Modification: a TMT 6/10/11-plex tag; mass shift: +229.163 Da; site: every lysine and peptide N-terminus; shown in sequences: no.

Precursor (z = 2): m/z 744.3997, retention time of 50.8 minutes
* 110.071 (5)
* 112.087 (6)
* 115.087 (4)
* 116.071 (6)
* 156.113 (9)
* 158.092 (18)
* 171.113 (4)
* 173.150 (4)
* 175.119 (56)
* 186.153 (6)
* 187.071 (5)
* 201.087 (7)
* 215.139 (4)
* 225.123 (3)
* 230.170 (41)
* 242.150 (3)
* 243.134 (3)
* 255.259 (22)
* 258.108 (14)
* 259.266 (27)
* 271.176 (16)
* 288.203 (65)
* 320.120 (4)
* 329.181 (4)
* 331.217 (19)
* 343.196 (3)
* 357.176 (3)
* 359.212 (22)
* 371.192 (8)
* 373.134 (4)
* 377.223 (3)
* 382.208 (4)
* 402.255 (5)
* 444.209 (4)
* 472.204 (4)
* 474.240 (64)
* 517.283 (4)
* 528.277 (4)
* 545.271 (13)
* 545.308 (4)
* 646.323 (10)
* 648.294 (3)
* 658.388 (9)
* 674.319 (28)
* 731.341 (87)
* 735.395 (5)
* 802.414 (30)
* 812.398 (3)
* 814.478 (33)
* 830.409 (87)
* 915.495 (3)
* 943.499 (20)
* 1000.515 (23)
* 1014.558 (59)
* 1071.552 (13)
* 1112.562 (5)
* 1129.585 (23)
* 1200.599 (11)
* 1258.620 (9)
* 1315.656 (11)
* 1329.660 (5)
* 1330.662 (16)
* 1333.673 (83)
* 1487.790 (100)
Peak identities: 175.12: y1 | 288.20: y2 | 545.31: y5 | 658.39: y6 | 814.48: y8 | 1014.56: y10 | 1129.59: y11 | 359.21: b1 | 474.24: b2 | 545.27: b3 | 674.32: b4 | 731.34: b5 | 830.41: b6 | 943.50: b7 | 1000.52: b8 | 1071.55: b9 | 1200.60: b10 | 158.09: y1-NH3 | 271.18: y2-NH3 | 528.28: y5-NH3 | 1112.56: y11-NH3 | 812.40: b6-H2O | 331.22: a1 | 517.28: a3 | 646.32: a4 | 802.41: a6 | 915.50: a7 | 735.40: prec-H2O++ | 1487.79: prec | 171.11: int. IG | 187.07: int. DA | 201.09: int. AE | 215.14: int. EL-CO | 225.12: int. EL-H2O | 242.15: int. IGA | 243.13: int. EL | 258.11: int. AEG | 357.18: int. AEGV | 371.19: int. IGAE | 373.13: int. DAEG | 112.09: immonium R-NH3 | 230.17: whole tag
Possible peptides:
  EDAEGVIGAELR: very high
Modifications: only the fixed ones
Precursor mass error: +1.2 ppm
Share of listed intensity explained: 80%
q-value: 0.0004
Protein match: SMP domain-containing protein (KIW84_061670, A0A9D4W6B4)
Organism: Pisum sativum

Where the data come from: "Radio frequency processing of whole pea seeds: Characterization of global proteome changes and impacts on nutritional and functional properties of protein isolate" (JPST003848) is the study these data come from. The sample originates from Lathyrus oleraceus subsp. oleraceus. The sample: material: seed protein isolate. Proteolytic enzyme: trypsin. The mass spectrometer was Q Exactive.